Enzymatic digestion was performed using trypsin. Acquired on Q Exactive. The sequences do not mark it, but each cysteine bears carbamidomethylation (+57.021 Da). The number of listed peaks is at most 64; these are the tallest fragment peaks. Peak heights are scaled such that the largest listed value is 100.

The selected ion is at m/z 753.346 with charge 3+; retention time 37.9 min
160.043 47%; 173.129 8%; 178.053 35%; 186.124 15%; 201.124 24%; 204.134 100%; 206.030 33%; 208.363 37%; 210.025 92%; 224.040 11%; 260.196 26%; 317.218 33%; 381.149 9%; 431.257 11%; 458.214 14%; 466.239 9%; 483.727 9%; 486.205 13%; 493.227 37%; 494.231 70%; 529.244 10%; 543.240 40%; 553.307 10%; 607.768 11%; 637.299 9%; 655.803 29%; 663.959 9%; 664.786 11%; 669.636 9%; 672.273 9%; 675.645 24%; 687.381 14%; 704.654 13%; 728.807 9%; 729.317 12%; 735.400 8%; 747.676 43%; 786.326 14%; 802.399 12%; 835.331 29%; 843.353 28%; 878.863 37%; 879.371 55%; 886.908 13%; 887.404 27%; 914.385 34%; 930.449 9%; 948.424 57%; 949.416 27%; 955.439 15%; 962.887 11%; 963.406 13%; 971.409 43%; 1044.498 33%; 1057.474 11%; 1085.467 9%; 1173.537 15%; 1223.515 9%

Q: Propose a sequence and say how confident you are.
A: FSNHGEYIHENQDNAANIGK - 99%

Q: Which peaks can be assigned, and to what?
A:
186.12: y2-18
204.13: y2
317.22: y3
381.15: internal-HEN
431.26: y4
458.21: a4
486.21: b4
494.23: internal-IHEN
543.24: b5
607.77: b10^2
637.30: y17^3
655.80: y12^2
664.79: b11^2
672.27: b6
687.38: y7
728.81: b12^2
747.68: precursor-17^3
786.33: b13^2
802.40: y8
835.33: b7
843.35: b14^2
878.86: b15^2
879.37: b15^2+i
886.91: y16^2
887.40: y16^2+i
914.39: b16^2
930.45: y9
948.42: b8
955.44: y17^2
962.89: b17-17^2
971.41: b17^2
1044.50: y10
1057.47: a9
1085.47: b9
1173.54: y11